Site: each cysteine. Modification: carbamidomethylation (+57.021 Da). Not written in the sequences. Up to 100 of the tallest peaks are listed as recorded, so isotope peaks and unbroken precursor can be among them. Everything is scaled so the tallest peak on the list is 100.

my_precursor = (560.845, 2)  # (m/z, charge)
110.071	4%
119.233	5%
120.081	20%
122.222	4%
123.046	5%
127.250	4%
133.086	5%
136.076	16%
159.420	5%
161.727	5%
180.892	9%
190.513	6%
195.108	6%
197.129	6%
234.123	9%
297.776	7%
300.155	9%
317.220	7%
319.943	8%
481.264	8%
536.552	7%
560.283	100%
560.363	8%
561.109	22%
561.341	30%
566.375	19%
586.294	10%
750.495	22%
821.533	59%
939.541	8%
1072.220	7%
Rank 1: DAIAALGLLQK[Label:13C(6)15N(2)] - 65%; else something unlisted - 35%
Precursor neutral mass: 1119.675 Da
Explained peaks: 821.533: y8, 750.495: y7, 566.375: y5, 300.155: b3

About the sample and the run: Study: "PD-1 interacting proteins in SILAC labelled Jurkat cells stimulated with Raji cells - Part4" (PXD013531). The sample material stems from Homo sapiens. The sample: strain: Jurkat T cells with heavy-labelled Raji B cells; material: PD-1-OST affinity-purified complexes from cell lysate; extract: Strep-Tactin affinity purification. Digestion protease: trypsin. Instrument = Orbitrap Fusion Lumos. Peaks come from MaxQuant's processed lists, in which most multiply charged fragments are given as 1+.